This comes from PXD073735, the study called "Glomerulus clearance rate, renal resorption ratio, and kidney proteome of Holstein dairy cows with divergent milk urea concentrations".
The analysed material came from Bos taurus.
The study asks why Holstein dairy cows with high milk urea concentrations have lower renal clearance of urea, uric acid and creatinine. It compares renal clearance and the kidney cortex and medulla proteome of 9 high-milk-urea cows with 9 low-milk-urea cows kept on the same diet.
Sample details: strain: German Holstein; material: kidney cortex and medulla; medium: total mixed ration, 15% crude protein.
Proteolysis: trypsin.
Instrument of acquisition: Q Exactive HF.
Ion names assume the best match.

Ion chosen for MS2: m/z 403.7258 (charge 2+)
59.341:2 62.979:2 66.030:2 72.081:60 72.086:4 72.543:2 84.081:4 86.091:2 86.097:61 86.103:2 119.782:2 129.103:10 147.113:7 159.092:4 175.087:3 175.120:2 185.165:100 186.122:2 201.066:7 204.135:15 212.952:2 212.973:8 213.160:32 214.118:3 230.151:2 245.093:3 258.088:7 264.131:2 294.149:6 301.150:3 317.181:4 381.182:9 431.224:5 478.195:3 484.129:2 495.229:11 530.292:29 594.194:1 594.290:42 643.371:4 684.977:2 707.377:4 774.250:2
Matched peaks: y1 (147.113); y2 (294.149); y3 (381.182); y4 (495.229); y5 (594.290); y6 (707.377); b2 (213.160); y1-H2O (129.103); y2-CH4SO (230.151); y3-CH4SO (317.181); y4-CH4SO (431.224); y4-NH3 (478.195); y5-CH4SO (530.292); a2 (185.165); internal-VN (214.118); internal-VNS (301.150); imm V (72.081); imm K-NH3 (84.081); imm L/I (86.097)
Interpretation: VIVNSM[+15.9949]K
Match confidence: 0.99
Elemental formula: C34H63N9O11S; Calculated monoisotopic mass: 805.4368 Da; Precursor error: +0.3 ppm; Share of listed intensity explained: 82%; Cleavages seen: 6 of 6; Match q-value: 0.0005; Precursor neutral mass: 805.437 Da; Residues the ladder does not order: none